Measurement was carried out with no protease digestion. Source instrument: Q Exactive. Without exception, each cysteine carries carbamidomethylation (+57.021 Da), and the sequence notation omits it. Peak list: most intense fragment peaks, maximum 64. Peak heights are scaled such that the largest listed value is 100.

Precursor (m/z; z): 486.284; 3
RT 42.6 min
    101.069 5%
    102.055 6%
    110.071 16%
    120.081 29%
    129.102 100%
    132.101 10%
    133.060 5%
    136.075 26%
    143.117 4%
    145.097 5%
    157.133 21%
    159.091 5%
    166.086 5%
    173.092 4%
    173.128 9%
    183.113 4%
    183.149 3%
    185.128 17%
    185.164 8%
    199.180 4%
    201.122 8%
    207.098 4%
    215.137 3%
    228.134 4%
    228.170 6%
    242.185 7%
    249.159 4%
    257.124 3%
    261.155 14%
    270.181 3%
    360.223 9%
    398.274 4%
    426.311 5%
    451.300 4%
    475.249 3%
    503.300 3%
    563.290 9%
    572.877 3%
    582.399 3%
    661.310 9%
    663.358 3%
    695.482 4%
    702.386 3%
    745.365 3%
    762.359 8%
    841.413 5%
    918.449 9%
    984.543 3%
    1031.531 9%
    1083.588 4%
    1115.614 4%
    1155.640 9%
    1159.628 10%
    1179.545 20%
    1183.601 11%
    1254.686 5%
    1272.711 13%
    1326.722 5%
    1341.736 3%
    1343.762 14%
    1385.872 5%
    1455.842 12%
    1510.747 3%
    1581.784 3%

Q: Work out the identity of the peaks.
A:
| m/z | ion |
|---|---|
| 157.13 | a2 |
| 185.13 | b2 |
| 261.16 | y2 |
| 1272.71 | y12 |
| 1159.63 | y11 |
| 918.45 | y9 |
| 360.22 | y3 |
| 1031.53 | y10 |
| 661.31 | y6 |
| 762.36 | y7 |
| 133.06 | y1 |
| 1326.72 | y13-NH3 |
| 426.31 | b4 |
| 695.48 | b7 |
| 398.27 | int. KLGV |
| 475.25 | y4 |
| 270.18 | int. LGV |

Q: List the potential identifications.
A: IALKLGVTADDVKN [0.99]

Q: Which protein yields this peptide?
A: Malate dehydrogenase, cytoplasmic (Mdh1, P14152), residues 167 to 180.

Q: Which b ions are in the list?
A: b2, b4 and b7.